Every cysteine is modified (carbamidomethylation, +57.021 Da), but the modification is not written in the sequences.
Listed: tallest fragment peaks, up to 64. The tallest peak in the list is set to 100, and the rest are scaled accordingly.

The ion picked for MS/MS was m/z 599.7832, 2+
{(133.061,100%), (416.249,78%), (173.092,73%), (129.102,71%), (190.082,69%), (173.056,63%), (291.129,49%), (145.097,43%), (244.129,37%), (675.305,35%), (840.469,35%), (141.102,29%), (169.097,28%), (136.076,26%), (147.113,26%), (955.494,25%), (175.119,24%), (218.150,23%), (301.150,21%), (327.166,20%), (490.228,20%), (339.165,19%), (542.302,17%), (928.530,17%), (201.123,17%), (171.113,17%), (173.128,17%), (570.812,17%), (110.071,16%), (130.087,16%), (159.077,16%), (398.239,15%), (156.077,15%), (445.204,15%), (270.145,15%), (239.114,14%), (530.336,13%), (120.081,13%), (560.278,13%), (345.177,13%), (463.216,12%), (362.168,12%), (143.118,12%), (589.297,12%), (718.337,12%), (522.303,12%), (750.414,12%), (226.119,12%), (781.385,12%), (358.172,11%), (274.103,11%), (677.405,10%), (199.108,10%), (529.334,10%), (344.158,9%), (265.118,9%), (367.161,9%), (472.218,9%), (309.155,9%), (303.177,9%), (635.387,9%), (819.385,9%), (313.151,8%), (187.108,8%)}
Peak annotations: 133.061 -> y(1) +N; 190.082 -> y(2) +G; 291.129 -> y(3) +T; 362.168 -> y(4) +A; 463.216 -> y(5) +T; 173.092 -> b(2) +TA; 244.129 -> b(3) +A; 345.177 -> b(4) +T; 173.056 -> y(2)-17; 274.103 -> y(3)-17; 344.158 -> y(4)-18; 445.204 -> y(5)-18; 226.119 -> b(3)-18; 327.166 -> b(4)-18; 490.228 -> b(5)-18; 589.297 -> b(6)-18; 718.337 -> b(7)-18; 819.385 -> b(8)-18; 145.097 -> a(2); 159.077 -> int(TG); 265.118 -> int(TY); 136.076 -> immonium Y
What it could be: {"TAATYVETATGN": "very high"}
Monoisotopic mass: 1197.5513 Da | Precursor error: +0.4 ppm | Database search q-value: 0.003 | Observed mass: 1197.552 Da

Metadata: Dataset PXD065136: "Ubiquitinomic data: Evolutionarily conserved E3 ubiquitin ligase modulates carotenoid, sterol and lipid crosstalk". Sample: Phaffia rhodozyma. Conditions of this sample: strain: CBS 6938; genotype: wild type; material: cells; time: 12 h culture; extract: K-ε-GG ubiquitin remnant peptide enrichment. Proteins were cut into peptides with trypsin. Spectra were recorded on Q Exactive HF-X using HCD fragmentation.